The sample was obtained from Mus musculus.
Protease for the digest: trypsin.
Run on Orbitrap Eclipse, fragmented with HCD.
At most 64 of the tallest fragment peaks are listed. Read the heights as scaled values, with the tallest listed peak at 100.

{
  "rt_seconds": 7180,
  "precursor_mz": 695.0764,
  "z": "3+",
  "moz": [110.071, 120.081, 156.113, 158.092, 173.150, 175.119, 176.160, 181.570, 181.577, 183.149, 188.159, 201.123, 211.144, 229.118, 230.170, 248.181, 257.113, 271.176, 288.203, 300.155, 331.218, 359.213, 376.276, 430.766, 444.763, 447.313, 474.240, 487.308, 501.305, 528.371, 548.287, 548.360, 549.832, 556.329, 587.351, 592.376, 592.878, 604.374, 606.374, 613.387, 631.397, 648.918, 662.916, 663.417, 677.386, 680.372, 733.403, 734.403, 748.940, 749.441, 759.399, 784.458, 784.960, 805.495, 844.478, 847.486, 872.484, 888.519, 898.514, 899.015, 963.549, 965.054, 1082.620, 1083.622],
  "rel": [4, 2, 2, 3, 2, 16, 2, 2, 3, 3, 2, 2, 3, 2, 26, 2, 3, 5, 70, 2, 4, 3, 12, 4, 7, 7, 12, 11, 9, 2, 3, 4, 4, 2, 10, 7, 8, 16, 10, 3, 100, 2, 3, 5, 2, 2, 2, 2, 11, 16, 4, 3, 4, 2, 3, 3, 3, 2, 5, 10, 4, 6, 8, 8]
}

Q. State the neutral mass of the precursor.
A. In daltons, 2082.207, from (m/z − 1.00728) × 3.

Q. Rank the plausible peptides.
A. [TMT6plex]-EN[Deamidated]GK[TMT6plex]LPLIGDAIDLR
Probability: 99%

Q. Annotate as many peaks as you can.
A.
158.092: y1-NH3
175.119: y1
230.170: tag ion
271.176: y2-NH3
288.203: y2
300.155: int. DAI
331.218: a1
359.213: b1
444.763: b4(2+)
474.240: b2
501.305: b5(2+)
528.371: int. GK[TMT6plex]L
549.832: b6(2+)
587.351: y5
606.374: b7(2+)
662.916: b8(2+)
663.417: b8(2+) iso1
748.940: b10(2+)
749.441: b10(2+) iso1
759.399: y7
784.458: b11(2+)
784.960: b11(2+) iso1
805.495: y13(2+)
872.484: y8
888.519: b4
898.514: b13(2+)
899.015: b13(2+) iso1
1082.620: y10
1083.622: y10 iso1

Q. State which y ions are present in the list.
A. y1, y2, y5, y7, y8, y10 and y13.

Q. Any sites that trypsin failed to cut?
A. The enzyme failed to cut after K4, giving a count of 1.

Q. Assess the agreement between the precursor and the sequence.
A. Referenced to the computed m/z of 695.0770, the error is -0.8 ppm.